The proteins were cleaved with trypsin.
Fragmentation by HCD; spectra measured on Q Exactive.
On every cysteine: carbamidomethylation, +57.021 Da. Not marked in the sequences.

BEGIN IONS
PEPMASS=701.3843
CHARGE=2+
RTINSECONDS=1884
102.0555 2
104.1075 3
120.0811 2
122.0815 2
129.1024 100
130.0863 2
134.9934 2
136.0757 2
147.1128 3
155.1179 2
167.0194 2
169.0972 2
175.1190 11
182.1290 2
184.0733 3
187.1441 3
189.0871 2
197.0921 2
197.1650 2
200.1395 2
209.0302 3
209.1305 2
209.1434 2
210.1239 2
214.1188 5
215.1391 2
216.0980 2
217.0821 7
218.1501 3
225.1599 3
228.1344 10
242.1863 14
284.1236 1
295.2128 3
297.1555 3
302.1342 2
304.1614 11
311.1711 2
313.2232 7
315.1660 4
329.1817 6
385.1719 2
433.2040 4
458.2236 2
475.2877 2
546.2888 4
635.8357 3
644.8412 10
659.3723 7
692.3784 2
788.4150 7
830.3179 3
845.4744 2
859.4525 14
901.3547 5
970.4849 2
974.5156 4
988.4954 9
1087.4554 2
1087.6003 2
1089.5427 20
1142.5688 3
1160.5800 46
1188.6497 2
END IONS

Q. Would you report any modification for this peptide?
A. The answer is no.

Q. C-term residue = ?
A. R, that is, arginine.

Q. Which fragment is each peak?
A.
y1 +R 175.1190
y2 +E 304.1614
y3 +E 433.2040
y4 +I 546.2888
y5 +L 659.3723
y6 +E 788.4150
y7 +A 859.4525
y8 +E 988.4954
y9 +T 1089.5427
y10 +A 1160.5800
y11²⁺ +K 644.8412
b2 +LK 242.1863
b3 +A 313.2232
y8-H2O 970.4849
y10-H2O 1142.5688
y11-H2O²⁺ 635.8357
b2-NH3 225.1599
b3-H2O 295.2128
prec-H2O²⁺ 692.3784
KA internal 200.1395
ATE-H2O internal 284.1236
ATE internal 302.1342
imm(E) 102.0555

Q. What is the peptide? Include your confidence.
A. LKATEAELIEER
ID confidence: high
Apparently also in the isolation window: VNTLEEQLKEAK (2+, m/z 701.38): y1 147.1128, b2 214.1188, y2 218.1501, b3 315.1660, y4 475.2877, y7 845.4744, y8 974.5156, y9 1087.6003, y10 1188.6497